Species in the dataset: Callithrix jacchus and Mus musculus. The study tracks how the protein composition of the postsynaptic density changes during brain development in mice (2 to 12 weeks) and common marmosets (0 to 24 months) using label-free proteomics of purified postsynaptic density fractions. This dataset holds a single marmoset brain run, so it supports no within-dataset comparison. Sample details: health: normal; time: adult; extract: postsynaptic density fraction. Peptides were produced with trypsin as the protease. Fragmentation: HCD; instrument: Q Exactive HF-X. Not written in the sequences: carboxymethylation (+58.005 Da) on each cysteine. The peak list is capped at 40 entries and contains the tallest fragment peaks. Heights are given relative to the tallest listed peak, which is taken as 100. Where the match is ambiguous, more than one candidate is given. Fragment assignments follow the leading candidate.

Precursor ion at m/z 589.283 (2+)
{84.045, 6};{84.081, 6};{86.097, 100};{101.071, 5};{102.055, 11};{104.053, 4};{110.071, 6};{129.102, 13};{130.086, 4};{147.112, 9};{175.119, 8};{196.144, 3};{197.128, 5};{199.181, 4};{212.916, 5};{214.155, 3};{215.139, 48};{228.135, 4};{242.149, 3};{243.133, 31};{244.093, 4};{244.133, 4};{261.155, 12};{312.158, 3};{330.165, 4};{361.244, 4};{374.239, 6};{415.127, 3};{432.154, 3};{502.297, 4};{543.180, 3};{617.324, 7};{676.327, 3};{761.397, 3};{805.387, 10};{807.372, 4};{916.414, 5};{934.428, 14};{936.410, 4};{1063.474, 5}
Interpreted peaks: 147.112 y1; 261.155 y2; 374.239 y3; 502.297 y4; 617.324 y5; 805.387 y7; 934.428 y8; 1063.474 y9; 243.133 b2; 916.414 b8; 129.102 y1-H2O; 130.086 y1-NH3; 215.139 a2; 214.155 internal-QI-CO; 228.135 internal-IN; 242.149 internal-QI; 244.093 internal-DQ; 432.154 internal-GMDQ; 84.045 imm E-H2O; 84.081 imm K-NH3; 86.097 imm L/I; 101.071 imm Q; 102.055 imm E; 104.053 imm M
Sequence: IEEGMDQINK with an M+1 precursor (90%)
Modifications: none | Chemical formula: C48H81N13O19S | Theoretical neutral mass: 1175.5492 Da | Observed mass: 1176.551 Da (M+1 peak) | Residues whose order the peaks leave open: G4-M5